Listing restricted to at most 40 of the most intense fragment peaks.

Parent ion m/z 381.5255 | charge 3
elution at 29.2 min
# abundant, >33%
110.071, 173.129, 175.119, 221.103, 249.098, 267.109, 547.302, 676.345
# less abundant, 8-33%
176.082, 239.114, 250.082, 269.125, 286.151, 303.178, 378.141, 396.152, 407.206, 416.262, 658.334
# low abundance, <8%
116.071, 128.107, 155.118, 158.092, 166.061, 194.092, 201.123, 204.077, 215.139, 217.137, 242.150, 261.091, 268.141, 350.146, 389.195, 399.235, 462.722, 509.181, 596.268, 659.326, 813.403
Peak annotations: {"110.071": "imm(H)", "158.092": "y1-NH3", "173.129": "a2", "175.119": "y1", "201.123": "b2", "239.114": "internal-EH-CO", "242.150": "internal-LQ", "249.098": "internal-EH-H2O", "261.091": "internal-EM", "267.109": "internal-EH", "286.151": "y2-NH3", "303.178": "y2", "378.141": "internal-EHE-H2O", "396.152": "internal-EHE", "399.235": "y3-NH3", "407.206": "y6(2+)", "416.262": "y3", "462.722": "y7-H2O(2+)", "547.302": "y4", "596.268": "b5", "658.334": "y5-H2O", "676.345": "y5", "813.403": "y6"}
Ranking:
* SLEHEMLQR 99%
Molecular formula: C47H79N15O16S | Monoisotopic mass: 1141.5550 Da | Precursor error: -0.3 ppm | Explained intensity: 80% | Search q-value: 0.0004 | Precursor neutral mass: 1141.555 Da

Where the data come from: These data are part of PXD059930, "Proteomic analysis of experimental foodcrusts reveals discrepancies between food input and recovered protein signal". Enzyme used for proteolysis: trypsin. The instrument was Orbitrap Fusion, and the fragmentation method was HCD.